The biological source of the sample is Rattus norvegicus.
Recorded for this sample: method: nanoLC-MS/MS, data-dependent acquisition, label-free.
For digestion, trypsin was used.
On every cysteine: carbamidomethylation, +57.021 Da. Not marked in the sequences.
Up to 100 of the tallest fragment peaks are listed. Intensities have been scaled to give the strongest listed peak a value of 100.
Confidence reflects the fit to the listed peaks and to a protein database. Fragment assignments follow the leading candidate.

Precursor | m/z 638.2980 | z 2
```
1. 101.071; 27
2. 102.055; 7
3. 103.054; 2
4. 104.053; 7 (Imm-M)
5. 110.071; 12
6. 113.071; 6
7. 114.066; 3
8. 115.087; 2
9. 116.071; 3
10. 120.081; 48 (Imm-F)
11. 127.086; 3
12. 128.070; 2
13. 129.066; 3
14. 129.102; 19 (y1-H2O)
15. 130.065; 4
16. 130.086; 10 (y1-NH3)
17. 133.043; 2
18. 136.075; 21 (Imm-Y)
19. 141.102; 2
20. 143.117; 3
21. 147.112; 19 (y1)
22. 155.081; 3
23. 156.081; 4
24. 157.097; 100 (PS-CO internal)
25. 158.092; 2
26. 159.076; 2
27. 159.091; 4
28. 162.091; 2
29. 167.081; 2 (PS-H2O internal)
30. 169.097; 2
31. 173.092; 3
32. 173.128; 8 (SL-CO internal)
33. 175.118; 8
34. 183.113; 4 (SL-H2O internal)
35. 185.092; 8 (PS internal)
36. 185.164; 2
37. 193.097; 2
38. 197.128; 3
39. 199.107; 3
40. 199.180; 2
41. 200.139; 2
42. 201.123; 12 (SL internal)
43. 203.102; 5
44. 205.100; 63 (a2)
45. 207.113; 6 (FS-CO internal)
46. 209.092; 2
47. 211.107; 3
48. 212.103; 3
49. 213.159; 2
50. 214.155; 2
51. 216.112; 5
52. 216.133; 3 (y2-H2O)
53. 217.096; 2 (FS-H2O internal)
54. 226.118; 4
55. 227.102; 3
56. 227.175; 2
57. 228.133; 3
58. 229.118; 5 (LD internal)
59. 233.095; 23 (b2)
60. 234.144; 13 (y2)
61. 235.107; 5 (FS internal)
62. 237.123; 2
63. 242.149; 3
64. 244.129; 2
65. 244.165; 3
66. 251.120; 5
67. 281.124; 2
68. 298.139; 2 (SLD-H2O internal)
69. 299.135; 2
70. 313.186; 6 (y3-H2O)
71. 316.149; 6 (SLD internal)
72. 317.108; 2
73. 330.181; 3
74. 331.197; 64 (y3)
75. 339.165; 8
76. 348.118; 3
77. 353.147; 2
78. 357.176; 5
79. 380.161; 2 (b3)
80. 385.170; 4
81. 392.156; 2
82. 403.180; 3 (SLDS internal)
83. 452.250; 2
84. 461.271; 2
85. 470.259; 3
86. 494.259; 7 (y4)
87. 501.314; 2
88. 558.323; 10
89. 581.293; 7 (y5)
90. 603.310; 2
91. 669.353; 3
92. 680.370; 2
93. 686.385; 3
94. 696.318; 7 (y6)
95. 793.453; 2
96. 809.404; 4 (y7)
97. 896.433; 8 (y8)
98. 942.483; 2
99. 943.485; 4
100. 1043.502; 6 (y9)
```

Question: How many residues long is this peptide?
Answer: Residues: 11.

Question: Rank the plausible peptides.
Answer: TMFSLDSYPSK
Assignment confidence: near certain